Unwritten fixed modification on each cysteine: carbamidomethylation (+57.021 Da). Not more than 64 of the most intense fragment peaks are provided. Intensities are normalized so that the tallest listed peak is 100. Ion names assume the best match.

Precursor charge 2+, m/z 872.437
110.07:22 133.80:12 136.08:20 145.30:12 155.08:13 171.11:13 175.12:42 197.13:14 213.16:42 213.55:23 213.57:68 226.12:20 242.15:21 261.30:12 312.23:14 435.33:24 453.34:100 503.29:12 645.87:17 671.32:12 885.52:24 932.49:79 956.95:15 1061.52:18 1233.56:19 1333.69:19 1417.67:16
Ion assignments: 175.12 y1+, 503.29 y4+, 932.49 y8+, 1061.52 y9+, 1233.56 y11+, 1417.67 y13+
Likeliest peptide: VGIGPSGDEPGFQLSQR (0.90)
Modifications: none | Formula: C75H118N22O26 | Calculated monoisotopic mass: 1742.8588 Da | Explained intensity: 26% | Cleavages seen: 6 of 16 | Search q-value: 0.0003 | Observed mass: 1742.859 Da | Order taken from the database: V1-G4, P5-S6, G7-D8, P10-Q13, L14-Q16

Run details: The origin of the sample is Mycobacterium tuberculosis. Cells grown statically in Middlebrook 7H9 with OADC, bead-beating lysis, SDS/DTT, 1D SDS-PAGE, in-gel trypsin digestion (fractionated or total load), C18 cleanup; nano-LC C18 with Q Exactive HF, data-dependent top-25 HCD. Peptides were generated by digestion with trypsin.